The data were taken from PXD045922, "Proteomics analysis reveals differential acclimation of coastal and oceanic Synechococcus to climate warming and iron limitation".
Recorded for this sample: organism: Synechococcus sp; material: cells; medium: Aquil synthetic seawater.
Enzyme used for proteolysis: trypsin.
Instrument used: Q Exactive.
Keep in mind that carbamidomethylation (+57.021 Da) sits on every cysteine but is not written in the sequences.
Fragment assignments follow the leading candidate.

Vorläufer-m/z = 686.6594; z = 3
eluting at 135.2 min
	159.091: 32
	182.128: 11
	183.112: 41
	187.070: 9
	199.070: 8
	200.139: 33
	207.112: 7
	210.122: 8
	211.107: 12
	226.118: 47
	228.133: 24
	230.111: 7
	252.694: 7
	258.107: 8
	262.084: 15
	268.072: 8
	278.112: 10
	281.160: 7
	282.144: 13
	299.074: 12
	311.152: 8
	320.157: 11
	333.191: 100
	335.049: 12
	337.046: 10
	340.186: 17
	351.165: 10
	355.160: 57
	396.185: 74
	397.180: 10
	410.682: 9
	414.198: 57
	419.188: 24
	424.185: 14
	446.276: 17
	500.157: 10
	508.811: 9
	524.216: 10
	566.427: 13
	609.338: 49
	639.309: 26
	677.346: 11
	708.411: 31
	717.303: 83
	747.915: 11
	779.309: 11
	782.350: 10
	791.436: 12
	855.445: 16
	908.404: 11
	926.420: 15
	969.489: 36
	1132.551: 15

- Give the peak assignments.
  333.191 -> y2 +WK, 446.276 -> y3 +L, 609.338 -> y4 +Y, 708.411 -> y5 +V, 855.445 -> y6 +M[Oxidation], 969.489 -> y7 +N, 1132.551 -> y8 +Y, 228.133 -> b2 +QV, 414.198 -> b4 +AD, 639.309 -> b6 +PQ, 926.420 -> b9 +ESA, 210.122 -> b2-18, 211.107 -> b2-17, 281.160 -> b3-18, 282.144 -> b3-17, 396.185 -> b4-18, 908.404 -> b9-18, 200.139 -> a2, 187.070 -> int AD, 226.118 -> int PQ, 230.111 -> int QE-28, 258.107 -> int QE, 262.084 -> int NM[Oxidation], 278.112 -> int YN, 355.160 -> int PQE, 524.216 -> int YNM[Oxidation]V, 159.091 -> immonium W

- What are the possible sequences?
  1. QVADPQESAYNM[Oxidation]VYLWK | near certain

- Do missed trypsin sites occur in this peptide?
  It has none.

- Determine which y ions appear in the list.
  y2, y3, y4, y5, y6, y7 and y8.